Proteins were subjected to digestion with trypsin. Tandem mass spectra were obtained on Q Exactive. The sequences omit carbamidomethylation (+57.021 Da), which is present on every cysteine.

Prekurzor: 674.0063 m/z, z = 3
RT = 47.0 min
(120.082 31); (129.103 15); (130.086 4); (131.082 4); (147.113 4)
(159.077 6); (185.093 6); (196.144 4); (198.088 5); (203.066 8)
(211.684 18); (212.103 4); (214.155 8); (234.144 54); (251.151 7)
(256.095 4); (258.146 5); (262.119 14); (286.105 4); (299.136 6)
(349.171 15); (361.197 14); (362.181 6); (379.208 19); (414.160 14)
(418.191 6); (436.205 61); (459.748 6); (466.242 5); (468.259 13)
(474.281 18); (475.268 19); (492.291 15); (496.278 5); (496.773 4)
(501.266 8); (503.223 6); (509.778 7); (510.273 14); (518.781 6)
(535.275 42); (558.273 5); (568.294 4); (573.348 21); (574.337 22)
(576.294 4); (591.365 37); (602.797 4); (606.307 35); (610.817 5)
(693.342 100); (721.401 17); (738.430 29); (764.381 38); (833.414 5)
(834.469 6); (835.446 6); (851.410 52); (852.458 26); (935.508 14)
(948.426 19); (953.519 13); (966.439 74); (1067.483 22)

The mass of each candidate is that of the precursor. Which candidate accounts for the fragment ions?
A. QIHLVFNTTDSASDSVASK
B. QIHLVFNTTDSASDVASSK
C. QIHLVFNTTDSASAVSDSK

C = QIHLVFNTTDSASAVSDSK.

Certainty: high
Fragment assignments: 120.082: F immonium, 129.103: y1-H2O, 130.086: y1-NH3, 131.082: internal SA-CO, 147.113: y1, 159.077: internal SA, 203.066: internal DS, 214.155: a2, 234.144: y2, 251.151: internal IH, 258.146: internal SAV, 262.119: internal FN, 349.171: y3, 361.197: b3-H2O, 362.181: b3-NH3, 379.208: b3, 418.191: y4-H2O, 436.205: y4, 468.259: b8-H2O 2+, 474.281: b4-H2O, 475.268: b4-NH3, 492.291: b4, 518.781: b9-H2O 2+, 535.275: y5, 573.348: b5-H2O, 574.337: b5-NH3, 576.294: b10-H2O 2+, 591.365: b5, 606.307: y6, 693.342: y7, 721.401: b6-NH3, 738.430: b6, 764.381: y8, 834.469: b7-H2O, 835.446: b7-NH3, 851.410: y9, 852.458: b7, 935.508: b8-H2O, 948.426: y10-H2O, 953.519: b8, 966.439: y10, 1067.483: y11